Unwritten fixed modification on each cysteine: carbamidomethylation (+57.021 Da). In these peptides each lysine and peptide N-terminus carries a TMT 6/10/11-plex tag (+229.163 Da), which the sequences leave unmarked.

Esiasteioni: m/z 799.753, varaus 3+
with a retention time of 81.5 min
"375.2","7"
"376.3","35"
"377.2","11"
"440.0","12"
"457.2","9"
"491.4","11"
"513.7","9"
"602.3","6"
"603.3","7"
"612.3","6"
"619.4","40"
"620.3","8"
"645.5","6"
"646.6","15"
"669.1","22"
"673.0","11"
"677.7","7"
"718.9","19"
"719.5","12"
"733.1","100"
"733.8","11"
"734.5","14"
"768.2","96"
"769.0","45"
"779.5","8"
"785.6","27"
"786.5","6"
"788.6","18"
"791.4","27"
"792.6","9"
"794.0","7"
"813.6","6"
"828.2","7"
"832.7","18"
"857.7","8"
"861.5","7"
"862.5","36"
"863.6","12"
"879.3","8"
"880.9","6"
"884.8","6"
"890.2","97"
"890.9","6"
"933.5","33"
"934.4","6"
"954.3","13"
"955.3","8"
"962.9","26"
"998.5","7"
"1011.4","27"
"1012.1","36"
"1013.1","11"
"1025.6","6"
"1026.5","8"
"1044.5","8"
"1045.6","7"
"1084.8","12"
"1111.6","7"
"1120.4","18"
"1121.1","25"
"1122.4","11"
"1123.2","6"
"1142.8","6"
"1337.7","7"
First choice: FSREEFPTLQAAGDQDK
Confidence: confident
Next best: nothing close
PTMs: only the fixed ones; Chemical formula: C100[13C]8H167N25[15N]2O34; Theoretical neutral mass: 2396.2378 Da; Intensity explained: 58%; Cleavages seen: 12 of 16; Protein match: Protein PRRC2A (PRRC2A, P48634); Species: Homo sapiens; Order taken from the database: F1-E4, P7-T8
Annotation:
* 733.1 = b10²⁺
* 890.2 = b14²⁺
* 768.2 = b11²⁺
* 619.4 = y3
* 862.5 = y6
* 376.3 = y1
* 933.5 = y7
* 791.4 = y5
* 1011.4 = b16²⁺ or y16²⁺
* 669.1 = b9²⁺
* 832.7 = b13²⁺
* 734.5 = y4
* 954.3 = b15²⁺
* 863.6 = y6 isotope
* 440.0 = b5²⁺
* 491.4 = y2
* 792.6 = y5 isotope
* 620.3 = y3 isotope
* 1044.5 = y8-NH3
* 861.5 = b5-NH3
* 375.2 = b4²⁺
* 1025.6 = b6
* 612.3 = b8²⁺
* 934.4 = y7 isotope

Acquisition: The sample was prepared from Homo sapiens. Protein cleavage by trypsin. The instrument in this experiment was Orbitrap Fusion Lumos; ions were fragmented by CID. Fragments were measured at unit resolution, so match them within 0.5 m/z.